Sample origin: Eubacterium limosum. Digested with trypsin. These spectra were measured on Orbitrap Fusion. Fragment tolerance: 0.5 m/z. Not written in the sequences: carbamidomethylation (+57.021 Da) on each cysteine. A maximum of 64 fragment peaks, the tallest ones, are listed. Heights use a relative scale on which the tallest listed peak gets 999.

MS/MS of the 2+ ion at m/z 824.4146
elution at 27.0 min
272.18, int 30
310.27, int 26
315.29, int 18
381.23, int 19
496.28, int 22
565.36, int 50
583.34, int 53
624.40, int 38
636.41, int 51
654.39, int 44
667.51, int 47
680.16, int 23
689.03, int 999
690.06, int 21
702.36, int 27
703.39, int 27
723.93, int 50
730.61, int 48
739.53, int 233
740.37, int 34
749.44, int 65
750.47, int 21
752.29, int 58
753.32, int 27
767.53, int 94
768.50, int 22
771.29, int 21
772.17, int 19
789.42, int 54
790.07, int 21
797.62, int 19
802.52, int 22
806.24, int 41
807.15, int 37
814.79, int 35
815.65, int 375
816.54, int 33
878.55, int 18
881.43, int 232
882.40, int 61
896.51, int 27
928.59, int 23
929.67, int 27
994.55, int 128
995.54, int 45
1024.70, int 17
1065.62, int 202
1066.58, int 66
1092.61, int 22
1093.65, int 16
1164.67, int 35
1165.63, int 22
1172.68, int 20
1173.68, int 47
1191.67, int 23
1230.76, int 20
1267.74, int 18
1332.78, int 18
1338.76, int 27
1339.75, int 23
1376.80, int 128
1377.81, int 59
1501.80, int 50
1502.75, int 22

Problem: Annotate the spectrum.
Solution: y_2 +YK 310.27 | y_3 +A 381.23 | y_5 +NE 624.40 | y_6 +Q 752.29 | y_7 +E 881.43 | y_8 +I 994.55 | y_9 +A 1065.62 | y_10 +V 1164.67 | y_12 +PD 1376.80 | y_12 2+ 689.03 | b_3 +GLT 272.18 | b_6 +PDV 583.34 | b_7 +A 654.39 | b_8 +I 767.53 | b_9 +E 896.51 | b_12 +QNE 1267.74 | b_13 +A 1338.76 | b_14 +Y 1501.80 | b_6-H2O 565.36 | b_7-H2O 636.41 | b_8-H2O 749.44 | b_9-H2O 878.55 | y_13 2+ or a_8 739.53 | prec-H2O 2+ 815.65 | b_8-H2O isotope 750.47 | y_6 isotope 753.32 | b_8 isotope 768.50 | y_7 isotope 882.40 | y_8 isotope 995.54 | y_9 isotope 1066.58 | y_10 isotope 1165.63 | b_13 isotope 1339.75 | y_12 isotope 1377.81 | b_14 isotope 1502.75

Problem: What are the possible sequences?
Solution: GLTPDVAIEQNEAYK
Estimated probability: 99%